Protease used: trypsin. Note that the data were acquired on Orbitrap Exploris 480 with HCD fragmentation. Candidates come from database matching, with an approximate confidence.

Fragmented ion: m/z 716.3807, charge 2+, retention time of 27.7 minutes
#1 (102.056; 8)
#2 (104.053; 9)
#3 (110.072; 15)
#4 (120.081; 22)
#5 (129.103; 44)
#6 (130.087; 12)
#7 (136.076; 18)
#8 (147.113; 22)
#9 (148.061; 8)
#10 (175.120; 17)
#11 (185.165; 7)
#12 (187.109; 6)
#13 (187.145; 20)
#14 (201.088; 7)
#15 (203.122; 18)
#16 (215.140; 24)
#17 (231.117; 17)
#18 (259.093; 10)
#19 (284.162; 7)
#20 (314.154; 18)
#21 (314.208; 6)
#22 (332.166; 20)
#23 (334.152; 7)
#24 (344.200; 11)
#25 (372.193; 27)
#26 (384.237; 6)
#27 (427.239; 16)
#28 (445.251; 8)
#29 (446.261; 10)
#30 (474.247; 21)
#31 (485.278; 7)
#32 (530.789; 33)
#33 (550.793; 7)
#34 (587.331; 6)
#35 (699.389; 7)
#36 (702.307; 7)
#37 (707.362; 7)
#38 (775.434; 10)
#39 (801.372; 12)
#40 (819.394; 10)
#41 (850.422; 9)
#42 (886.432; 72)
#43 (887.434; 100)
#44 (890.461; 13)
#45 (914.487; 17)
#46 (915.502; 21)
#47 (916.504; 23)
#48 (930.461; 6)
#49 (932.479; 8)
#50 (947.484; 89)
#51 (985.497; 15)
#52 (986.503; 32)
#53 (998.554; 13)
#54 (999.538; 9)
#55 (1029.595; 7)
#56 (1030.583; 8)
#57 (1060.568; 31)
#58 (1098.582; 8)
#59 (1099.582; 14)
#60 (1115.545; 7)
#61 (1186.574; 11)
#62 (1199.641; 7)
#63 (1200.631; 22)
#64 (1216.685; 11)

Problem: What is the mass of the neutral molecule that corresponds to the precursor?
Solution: 1430.747 Da, found by subtracting 1.00728 from the m/z and multiplying the difference by 2.

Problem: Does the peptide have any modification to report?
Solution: Yes, cyclisation to pyroglutamate on the N-terminus.

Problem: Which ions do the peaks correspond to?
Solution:
147.113: y_1 +K
446.261: y_4 +EAV
775.434: y_7 +NSK
890.461: y_8 +D
947.484: y_9 +G
474.247: y_9^2
1060.568: y_10 +I
530.789: y_10^2
587.331: y_11^2 +I
372.193: b_3 +[-17.0265]-QFI
485.278: b_4 +I
986.503: b_9
1115.545: b_10 +E
1186.574: b_11 +A
129.103: y_1-18
130.087: y_1-17
930.461: y_9-17
231.117: a_2
344.200: a_3
102.056: immonium E
120.081: immonium F

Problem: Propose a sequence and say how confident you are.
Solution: [-17.0265]-QFIIGDNSKEAVK (0.99)

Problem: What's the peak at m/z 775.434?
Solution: That peak, m/z 775.434, is y_7: the last 7 residues (NSKEAVK), charge 1+.

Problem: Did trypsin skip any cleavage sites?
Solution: n = 1; after K9.

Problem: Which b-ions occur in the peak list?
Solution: b3, b4, b9, b10 and b11.